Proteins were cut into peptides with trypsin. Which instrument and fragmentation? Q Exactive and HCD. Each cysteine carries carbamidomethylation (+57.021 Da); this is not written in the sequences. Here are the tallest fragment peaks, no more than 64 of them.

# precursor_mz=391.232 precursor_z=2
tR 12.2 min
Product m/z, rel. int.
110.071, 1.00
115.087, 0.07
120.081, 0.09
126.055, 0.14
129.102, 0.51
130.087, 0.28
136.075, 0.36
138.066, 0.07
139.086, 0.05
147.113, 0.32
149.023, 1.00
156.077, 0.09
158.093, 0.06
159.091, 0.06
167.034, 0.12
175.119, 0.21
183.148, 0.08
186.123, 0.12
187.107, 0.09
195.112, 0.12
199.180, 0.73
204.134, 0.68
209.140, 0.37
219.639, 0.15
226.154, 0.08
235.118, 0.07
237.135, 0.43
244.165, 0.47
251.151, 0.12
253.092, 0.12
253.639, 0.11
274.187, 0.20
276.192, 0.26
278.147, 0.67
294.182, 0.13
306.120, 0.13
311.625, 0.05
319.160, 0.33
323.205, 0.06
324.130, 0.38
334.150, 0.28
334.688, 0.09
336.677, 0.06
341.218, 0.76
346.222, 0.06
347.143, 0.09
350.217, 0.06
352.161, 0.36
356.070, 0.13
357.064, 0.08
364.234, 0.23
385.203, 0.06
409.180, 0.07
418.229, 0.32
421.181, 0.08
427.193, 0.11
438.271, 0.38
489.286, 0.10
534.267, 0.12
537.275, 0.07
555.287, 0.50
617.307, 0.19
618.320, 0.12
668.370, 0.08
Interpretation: LIHVDGK, very strong
PTMs: none
Elemental formula: C35H60N10O10
Matched intensity: 45%
Cleavage: one end was not made by the enzyme
Order not fixed by the main ion series: none
Peak identities: [(147.113, "y1"), (204.134, "y2"), (319.160, "y3"), (418.229, "y4"), (555.287, "y5"), (278.147, "y5^2"), (668.370, "y6"), (334.688, "y6^2"), (364.234, "b3"), (129.102, "y1-H2O"), (130.087, "y1-NH3"), (186.123, "y2-H2O"), (187.107, "y2-NH3"), (537.275, "y5-H2O"), (346.222, "b3-H2O"), (199.180, "a2"), (350.217, "int. IHV"), (352.161, "int. HVD"), (409.180, "int. HVDG"), (110.071, "Imm-H")]